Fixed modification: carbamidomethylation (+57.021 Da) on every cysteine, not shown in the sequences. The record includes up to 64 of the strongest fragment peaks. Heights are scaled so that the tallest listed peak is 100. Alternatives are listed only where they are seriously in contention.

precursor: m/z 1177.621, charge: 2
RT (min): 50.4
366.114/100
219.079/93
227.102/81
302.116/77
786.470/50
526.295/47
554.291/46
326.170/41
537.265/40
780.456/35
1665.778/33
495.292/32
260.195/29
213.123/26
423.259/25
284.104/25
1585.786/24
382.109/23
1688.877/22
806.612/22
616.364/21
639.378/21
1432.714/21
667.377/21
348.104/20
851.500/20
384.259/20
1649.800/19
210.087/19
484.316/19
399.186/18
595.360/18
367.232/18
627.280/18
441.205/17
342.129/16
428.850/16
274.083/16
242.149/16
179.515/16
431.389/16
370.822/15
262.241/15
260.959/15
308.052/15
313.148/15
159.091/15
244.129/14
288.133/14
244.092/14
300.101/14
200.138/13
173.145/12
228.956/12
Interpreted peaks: -
Sequence: unknown

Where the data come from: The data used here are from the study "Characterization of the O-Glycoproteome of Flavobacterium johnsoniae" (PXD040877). This one is from Flavobacterium johnsoniae UW101. Sample details: strain: UW101; material: soluble fraction; extract: SDS-PAGE gel bands, trypsin digest. Digestion: trypsin. MS/MS acquired on Orbitrap Fusion Lumos.